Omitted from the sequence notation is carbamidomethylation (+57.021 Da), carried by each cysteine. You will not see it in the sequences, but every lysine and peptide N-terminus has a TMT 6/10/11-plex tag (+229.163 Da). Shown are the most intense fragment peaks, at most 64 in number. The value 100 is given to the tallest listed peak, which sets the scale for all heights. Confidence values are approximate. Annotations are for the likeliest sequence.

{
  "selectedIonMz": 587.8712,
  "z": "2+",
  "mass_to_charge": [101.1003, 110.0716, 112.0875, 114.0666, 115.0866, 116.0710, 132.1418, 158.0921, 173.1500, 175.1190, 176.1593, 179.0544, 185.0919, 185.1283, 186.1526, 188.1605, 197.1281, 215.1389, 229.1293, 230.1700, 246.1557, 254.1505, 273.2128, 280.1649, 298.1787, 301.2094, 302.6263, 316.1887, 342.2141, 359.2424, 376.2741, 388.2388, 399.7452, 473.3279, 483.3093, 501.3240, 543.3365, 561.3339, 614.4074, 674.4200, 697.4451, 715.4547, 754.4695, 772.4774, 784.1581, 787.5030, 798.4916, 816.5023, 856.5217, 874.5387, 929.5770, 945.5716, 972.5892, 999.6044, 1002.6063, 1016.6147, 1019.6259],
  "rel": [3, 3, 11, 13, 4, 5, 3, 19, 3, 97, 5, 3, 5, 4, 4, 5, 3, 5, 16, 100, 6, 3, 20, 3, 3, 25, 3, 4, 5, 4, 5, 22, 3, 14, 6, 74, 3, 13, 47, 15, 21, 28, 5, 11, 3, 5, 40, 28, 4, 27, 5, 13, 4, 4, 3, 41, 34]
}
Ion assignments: {"175.12": "y1 +R", "246.16": "y2 +A", "359.24": "y3 +L", "561.33": "y5 +TT", "674.42": "y6 +I", "787.50": "y7 +L", "874.54": "y8 +S", "301.21": "b1 +A", "388.24": "b2 +S", "501.32": "b3 +L", "614.41": "b4 +I", "715.45": "b5 +T", "816.50": "b6 +T", "158.09": "y1-NH3", "229.13": "y2-NH3", "342.21": "y3-NH3", "856.52": "y8-H2O", "483.31": "b3-H2O", "697.45": "b5-H2O", "798.49": "b6-H2O", "273.21": "a1", "473.33": "a3", "185.13": "LA internal", "197.13": "IT-H2O internal", "215.14": "IT internal", "298.18": "ITT-H2O internal", "316.19": "ITT internal", "112.09": "R-NH3 immonium", "230.17": "tag ion"}
Top candidate: ASLITTLAR
Conf.: very high, 99%
Alternatives: -
Modified residues: only the fixed ones; Formula: C49[13C]4H96N13[15N]O15; Monoisotopic mass: 1173.7284 Da; Error: -0.5 ppm; Explained intensity: 77%; Protein: 5'-AMP-activated protein kinase catalytic subunit alpha-2 (PRKAA2, P54646); Position in protein: 544-552; Organism: Homo sapiens; Peptide ends: one end was not made by the enzyme

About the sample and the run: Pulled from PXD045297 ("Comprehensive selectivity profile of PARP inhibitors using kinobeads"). The analysed material came from Homo sapiens. The sample: material: lysate mix of HEK293, K-562, HepG2 cells and placenta; method: kinobeads pull-down, TMT labelled. enzyme=trypsin.